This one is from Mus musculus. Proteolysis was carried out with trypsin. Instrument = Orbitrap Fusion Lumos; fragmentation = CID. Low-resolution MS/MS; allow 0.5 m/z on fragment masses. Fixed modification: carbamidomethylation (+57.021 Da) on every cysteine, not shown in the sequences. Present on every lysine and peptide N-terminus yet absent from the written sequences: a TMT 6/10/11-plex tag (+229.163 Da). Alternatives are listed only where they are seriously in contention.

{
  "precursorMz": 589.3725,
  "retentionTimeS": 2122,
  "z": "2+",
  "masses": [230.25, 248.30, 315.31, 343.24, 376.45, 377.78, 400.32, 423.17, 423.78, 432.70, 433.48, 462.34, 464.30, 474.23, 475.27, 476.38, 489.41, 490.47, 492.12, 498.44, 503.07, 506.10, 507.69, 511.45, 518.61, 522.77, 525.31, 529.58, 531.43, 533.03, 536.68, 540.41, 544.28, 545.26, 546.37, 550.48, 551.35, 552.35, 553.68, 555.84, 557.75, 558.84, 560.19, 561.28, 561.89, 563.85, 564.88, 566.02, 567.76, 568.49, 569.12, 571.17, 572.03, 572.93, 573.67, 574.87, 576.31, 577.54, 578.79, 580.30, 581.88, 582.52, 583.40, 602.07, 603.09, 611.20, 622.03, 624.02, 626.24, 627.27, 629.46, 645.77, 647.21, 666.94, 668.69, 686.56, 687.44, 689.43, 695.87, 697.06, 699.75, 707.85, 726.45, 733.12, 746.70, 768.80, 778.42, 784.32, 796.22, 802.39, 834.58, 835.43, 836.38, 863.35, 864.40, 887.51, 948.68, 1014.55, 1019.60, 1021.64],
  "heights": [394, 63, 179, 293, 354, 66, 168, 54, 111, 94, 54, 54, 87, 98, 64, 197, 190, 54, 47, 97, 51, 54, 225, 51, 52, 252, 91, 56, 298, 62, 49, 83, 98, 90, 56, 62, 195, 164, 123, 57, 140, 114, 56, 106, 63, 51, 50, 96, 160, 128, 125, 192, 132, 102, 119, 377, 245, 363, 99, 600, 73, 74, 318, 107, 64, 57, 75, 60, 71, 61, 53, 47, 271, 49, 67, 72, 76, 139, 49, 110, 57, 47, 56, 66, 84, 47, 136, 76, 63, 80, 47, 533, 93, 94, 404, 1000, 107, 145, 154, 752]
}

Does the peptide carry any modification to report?
None to report.

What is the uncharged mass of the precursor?
Mass (neutral) 1176.730 Da, computed as (m/z − 1.00728) × 2.

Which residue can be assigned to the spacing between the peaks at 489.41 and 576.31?
For a gap of 86.90, the match is serine (S), with residue mass 87.03.

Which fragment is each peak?
376.45  y(1)
489.41  y(2)
576.31  y(3)
778.42  y(5)
835.43  y(6)
343.24  b(1)
400.32  b(2)
531.43  b(3)
689.43  b(5)
802.39  b(6)
629.46  y(4)-H2O
315.31  a(1)
580.30  prec-H2O 2+
490.47  y(2) M+1
836.38  y(6) M+1

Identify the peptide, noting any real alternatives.
* IGMASLK, 95%